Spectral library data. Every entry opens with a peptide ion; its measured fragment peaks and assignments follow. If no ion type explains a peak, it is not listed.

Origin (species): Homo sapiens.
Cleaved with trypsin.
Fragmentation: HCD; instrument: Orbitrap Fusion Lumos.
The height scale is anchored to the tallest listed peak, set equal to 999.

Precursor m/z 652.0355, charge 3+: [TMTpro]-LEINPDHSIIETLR
110.0712 629 immonium H
175.1187 272 y1
213.0865 136 int PD
225.0977 117 int HS
228.1339 74 int IN
253.0926 67 int DH
271.1762 63 y2-NH3
305.2142 143 intact tag
350.1453 89 int PDH
389.2505 174 y3
418.2985 409 b1
475.7741 113 y8-H2O(2+)
484.7796 176 y8(2+)
518.2933 138 y4
519.3473 78 a2
547.3414 922 b2
562.3068 140 b7(2+)
581.8142 96 y10-H2O(2+)
590.8198 126 y10(2+)
591.3217 137 y10(2+) M+1
596.8174 123 b8-H2O(2+)
605.8231 162 b8(2+)
631.3769 468 y5
632.4307 94 a3
646.3663 214 p-NH3(3+)
660.4254 495 b3
744.4614 428 y6
774.4685 692 b4
831.4933 999 y7
968.5522 554 y8
986.5479 428 b6
1083.5795 152 y9
1180.6312 378 y10
1181.6354 395 y10 M+1
1294.6764 119 y11
1295.6760 135 y11 M+1
Estimated confidence: secure, 99%